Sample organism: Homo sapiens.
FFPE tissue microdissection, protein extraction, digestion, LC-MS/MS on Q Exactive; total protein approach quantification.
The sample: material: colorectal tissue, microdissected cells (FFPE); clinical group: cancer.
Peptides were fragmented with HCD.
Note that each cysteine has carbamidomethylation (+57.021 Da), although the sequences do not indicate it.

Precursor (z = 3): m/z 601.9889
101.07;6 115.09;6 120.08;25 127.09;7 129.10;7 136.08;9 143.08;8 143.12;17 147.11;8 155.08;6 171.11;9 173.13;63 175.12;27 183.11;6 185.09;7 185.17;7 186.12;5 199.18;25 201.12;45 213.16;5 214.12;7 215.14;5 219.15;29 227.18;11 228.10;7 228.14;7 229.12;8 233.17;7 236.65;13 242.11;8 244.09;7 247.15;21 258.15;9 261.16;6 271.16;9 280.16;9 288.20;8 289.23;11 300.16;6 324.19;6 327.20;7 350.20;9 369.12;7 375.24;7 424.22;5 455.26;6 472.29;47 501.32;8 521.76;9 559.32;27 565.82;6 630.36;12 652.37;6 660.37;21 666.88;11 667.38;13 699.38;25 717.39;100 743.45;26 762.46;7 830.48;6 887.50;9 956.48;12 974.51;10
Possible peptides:
1. SLGPSLSSTSGIGTSPSLR (very strong, 99%)
Modified residues: none
Molecular formula: C75H130N22O29
Calculated mass: 1802.9374 Da
Mass error: +4.1 ppm
Matched intensity: 59%
Cleavages seen: 11 of 18
From protein: Coronin-7 (CORO7, P57737)
Protein positions: 443-461
Taxon: Homo sapiens
Marked peaks:
101.07;6[unknown] 115.09;6[unknown] 120.08;25[unknown] 127.09;7[int GP-28] 129.10;7[unknown] 136.08;9[unknown] 143.08;8[unknown] 143.12;17[int LG-28] 147.11;8[unknown] 155.08;6[int GP] 171.11;9[int LG] 173.13;63[a2] 175.12;27[y1] 183.11;6[b2-18] 185.09;7[int PS] 185.17;7[unknown] 186.12;5[unknown] 199.18;25[unknown] 201.12;45[b2] 213.16;5[unknown] 214.12;7[unknown] 215.14;5[unknown] 219.15;29[unknown] 227.18;11[unknown] 228.10;7[unknown] 228.14;7[y4-17^2] 229.12;8[unknown] 233.17;7[unknown] 236.65;13[y4^2] 242.11;8[int GPS] 244.09;7[unknown] 247.15;21[unknown] 258.15;9[b3] 261.16;6[unknown] 271.16;9[y5-18^2] 280.16;9[y5^2] 288.20;8[y2] 289.23;11[unknown] 300.16;6[unknown] 324.19;6[unknown] 327.20;7[unknown] 350.20;9[y7-18^2] 369.12;7[unknown] 375.24;7[y3] 424.22;5[b5-18] 455.26;6[y4-17] 472.29;47[y4] 501.32;8[unknown] 521.76;9[unknown] 559.32;27[y5] 565.82;6[unknown] 630.36;12[unknown] 652.37;6[unknown] 660.37;21[y6] 666.88;11[unknown] 667.38;13[unknown] 699.38;25[y7-18] 717.39;100[y7] 743.45;26[unknown] 762.46;7[unknown] 830.48;6[y8] 887.50;9[y9] 956.48;12[b11-18] 974.51;10[unknown]